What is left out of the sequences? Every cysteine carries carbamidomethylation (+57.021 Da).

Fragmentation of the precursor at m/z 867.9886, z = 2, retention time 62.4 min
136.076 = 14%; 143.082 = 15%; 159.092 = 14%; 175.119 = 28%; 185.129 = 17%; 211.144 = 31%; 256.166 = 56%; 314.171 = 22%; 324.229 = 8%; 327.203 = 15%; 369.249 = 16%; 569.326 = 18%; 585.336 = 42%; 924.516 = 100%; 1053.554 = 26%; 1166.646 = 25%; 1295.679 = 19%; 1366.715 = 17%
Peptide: AALLAELEPLEPEALR
Match confidence: secure
PTMs: none
Chemical formula: C78H131N19O25
Bond coverage: 9 of 15
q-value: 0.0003
Protein match: UDP-N-acetylhexosamine pyrophosphorylase-like protein 1 (UAP1L1, A0A3Q2GW03)
Protein positions: 32-47
Peak assignments:
175.119: y(1)
585.336: y(5)
924.516: y(8)
1053.554: y(9)
1166.646: y(10)
1295.679: y(11)
1366.715: y(12)
143.082: b(2)
256.166: b(3)
369.249: b(4)
569.326: b(6)
185.129: internal AL
211.144: internal PL
314.171: internal LAE

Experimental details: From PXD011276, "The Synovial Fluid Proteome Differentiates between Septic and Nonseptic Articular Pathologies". organism=Equus caballus. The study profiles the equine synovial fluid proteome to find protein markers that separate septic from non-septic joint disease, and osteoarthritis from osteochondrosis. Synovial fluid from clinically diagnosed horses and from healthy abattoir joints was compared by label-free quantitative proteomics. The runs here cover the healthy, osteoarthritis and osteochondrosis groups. Experimental condition: material: synovial fluid; health: healthy; collection: post mortem, abattoir; extract: ProteoMiner low-abundance protein enrichment, on-bead tryptic digest. Enzymatic digestion was performed using trypsin. These spectra were measured on Q Exactive.